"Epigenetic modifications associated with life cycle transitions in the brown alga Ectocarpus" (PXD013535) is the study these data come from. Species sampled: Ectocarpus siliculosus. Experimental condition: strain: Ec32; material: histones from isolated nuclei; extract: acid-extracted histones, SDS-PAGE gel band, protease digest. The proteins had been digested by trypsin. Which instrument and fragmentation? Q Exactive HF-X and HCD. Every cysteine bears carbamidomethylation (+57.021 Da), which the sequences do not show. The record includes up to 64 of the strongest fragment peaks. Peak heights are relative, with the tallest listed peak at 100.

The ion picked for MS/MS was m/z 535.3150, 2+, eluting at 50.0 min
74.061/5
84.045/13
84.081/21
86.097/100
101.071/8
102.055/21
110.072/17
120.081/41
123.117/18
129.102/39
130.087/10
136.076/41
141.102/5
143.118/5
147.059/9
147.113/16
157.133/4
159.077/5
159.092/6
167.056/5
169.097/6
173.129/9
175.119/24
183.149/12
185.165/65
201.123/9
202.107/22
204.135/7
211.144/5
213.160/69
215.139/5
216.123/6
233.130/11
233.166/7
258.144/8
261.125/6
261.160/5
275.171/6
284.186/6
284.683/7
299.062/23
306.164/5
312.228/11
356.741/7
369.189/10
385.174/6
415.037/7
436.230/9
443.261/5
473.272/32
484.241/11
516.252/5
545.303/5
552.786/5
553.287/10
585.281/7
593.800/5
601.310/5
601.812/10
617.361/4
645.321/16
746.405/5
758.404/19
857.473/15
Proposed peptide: VLVLGDPATGK 0.99
Modified residues: none; Precursor error: -2.3 ppm; Matched intensity: 47%; Bonds covered: 6 of 10; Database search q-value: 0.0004; Protein: Ras-related protein Rab (Rab32A, D7G389); Location: 82-92; Residues whose order the peaks leave open: V1-L2, G5-D6, P7-T9
Identified fragments:
74.061/5 (immonium T)
84.045/13 (unknown)
84.081/21 (immonium K-NH3)
86.097/100 (immonium L/I)
101.071/8 (unknown)
102.055/21 (unknown)
110.072/17 (unknown)
120.081/41 (unknown)
123.117/18 (unknown)
129.102/39 (y(1)-H2O)
130.087/10 (y(1)-NH3)
136.076/41 (unknown)
141.102/5 (unknown)
143.118/5 (unknown)
147.059/9 (unknown)
147.113/16 (y(1))
157.133/4 (unknown)
159.077/5 (unknown)
159.092/6 (unknown)
167.056/5 (unknown)
169.097/6 (unknown)
173.129/9 (unknown)
175.119/24 (unknown)
183.149/12 (unknown)
185.165/65 (a(2))
201.123/9 (unknown)
202.107/22 (unknown)
204.135/7 (y(2))
211.144/5 (unknown)
213.160/69 (b(2))
215.139/5 (unknown)
216.123/6 (unknown)
233.130/11 (unknown)
233.166/7 (unknown)
258.144/8 (unknown)
261.125/6 (unknown)
261.160/5 (unknown)
275.171/6 (unknown)
284.186/6 (unknown)
284.683/7 (unknown)
299.062/23 (unknown)
306.164/5 (unknown)
312.228/11 (b(3))
356.741/7 (unknown)
369.189/10 (unknown)
385.174/6 (int DPAT)
415.037/7 (unknown)
436.230/9 (unknown)
443.261/5 (unknown)
473.272/32 (y(5))
484.241/11 (unknown)
516.252/5 (unknown)
545.303/5 (unknown)
552.786/5 (unknown)
553.287/10 (unknown)
585.281/7 (unknown)
593.800/5 (unknown)
601.310/5 (unknown)
601.812/10 (unknown)
617.361/4 (unknown)
645.321/16 (y(7))
746.405/5 (unknown)
758.404/19 (y(8))
857.473/15 (y(9))